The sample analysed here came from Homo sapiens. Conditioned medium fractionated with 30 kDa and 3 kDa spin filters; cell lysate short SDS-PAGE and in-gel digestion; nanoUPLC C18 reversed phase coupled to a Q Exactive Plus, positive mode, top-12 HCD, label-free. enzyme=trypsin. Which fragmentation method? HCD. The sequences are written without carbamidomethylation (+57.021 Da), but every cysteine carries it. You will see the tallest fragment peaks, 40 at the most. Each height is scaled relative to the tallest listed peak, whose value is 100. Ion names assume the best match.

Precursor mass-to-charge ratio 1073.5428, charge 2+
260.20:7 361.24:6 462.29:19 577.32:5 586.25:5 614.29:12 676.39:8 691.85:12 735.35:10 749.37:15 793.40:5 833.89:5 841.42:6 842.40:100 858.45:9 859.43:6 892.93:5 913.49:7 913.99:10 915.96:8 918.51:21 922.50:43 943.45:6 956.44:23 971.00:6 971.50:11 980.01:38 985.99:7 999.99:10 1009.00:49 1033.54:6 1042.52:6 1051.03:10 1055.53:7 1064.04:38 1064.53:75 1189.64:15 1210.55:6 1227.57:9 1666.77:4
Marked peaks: {"260.20": "y2 +LK", "361.24": "y3 +T", "462.29": "y4 +T", "577.32": "y5 +D", "676.39": "y6 +V", "918.51": "y8 +LE", "1033.54": "y9 +D", "1189.64": "y10 +R", "922.50": "y16++", "980.01": "y17++ +D", "586.25": "b6", "841.42": "b8 +VR", "956.44": "b9 +D", "1227.57": "b11 +RD", "614.29": "b11++", "735.35": "b13++ +LE", "842.40": "b15++ +VD", "943.45": "b17++ +TT", "999.99": "b18++ +L", "913.49": "y16-H2O++", "913.99": "y16-NH3++", "971.00": "y17-H2O++", "971.50": "y17-NH3++", "1210.55": "b11-NH3", "1666.77": "b15-NH3", "833.89": "b15-NH3++", "1064.04": "precursor-H2O++", "1064.53": "precursor-NH3++"}
Suggested sequence: ADDANVVRDRDLEVDTTLK with an M+1 precursor (90%)
Mods: none
Elemental formula: C88H149N27O35
Intensity explained: 79%
Protein: Collagen alpha-1(I) chain (COL1A1, P02452)
Location: 1218-1236
Neutral mass: 2145.071 Da (M+1 peak)
Order not fixed by the main ion series: A1-D2, A4-V6, V7-R8, L12-E13